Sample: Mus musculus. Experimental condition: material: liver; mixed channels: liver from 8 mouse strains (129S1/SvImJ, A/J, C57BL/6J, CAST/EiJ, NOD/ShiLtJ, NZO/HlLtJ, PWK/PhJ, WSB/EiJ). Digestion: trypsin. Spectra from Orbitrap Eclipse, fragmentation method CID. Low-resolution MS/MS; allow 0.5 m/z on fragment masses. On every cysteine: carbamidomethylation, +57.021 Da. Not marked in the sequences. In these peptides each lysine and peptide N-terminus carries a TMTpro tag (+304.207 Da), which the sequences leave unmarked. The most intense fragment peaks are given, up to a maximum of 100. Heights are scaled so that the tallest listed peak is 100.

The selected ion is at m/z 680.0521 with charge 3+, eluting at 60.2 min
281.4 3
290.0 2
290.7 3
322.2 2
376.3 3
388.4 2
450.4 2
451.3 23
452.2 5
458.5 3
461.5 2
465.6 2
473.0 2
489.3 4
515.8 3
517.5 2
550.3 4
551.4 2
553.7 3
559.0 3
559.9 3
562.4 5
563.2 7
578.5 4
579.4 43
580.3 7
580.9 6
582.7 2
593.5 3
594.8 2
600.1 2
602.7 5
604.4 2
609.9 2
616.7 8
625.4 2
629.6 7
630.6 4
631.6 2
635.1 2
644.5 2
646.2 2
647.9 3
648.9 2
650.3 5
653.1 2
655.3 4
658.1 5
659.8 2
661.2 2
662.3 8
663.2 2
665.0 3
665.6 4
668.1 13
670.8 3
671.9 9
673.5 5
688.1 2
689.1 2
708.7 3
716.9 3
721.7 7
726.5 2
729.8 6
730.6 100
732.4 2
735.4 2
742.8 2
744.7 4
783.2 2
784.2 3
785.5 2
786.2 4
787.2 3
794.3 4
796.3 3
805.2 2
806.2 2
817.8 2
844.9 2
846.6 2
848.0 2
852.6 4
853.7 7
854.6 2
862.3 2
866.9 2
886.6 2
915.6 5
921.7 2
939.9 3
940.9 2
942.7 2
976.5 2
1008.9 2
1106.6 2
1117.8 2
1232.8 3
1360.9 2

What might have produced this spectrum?
ALLANQDSDQVQK, 0.99

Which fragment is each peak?
376.3  b1
451.3  y1
452.2  y1 M+1
489.3  b2
515.8  b7 2+
579.4  y2
580.3  y2 M+1
671.9  b10-H2O 2+
673.5  b4
730.6  b11 2+
915.6  b6
1117.8  b8
1232.8  b9

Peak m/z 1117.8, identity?
Peak m/z 1117.8 -> b8: the first 8 residues (ALLANQDS), charge 1+.

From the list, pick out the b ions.
b1, b2, b4, b6, b7, b8, b9 and b11.

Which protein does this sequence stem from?
Serine--tRNA ligase, mitochondrial (Sars2, Q9JJL8), residues 119 to 131.

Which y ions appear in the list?
y1 and y2.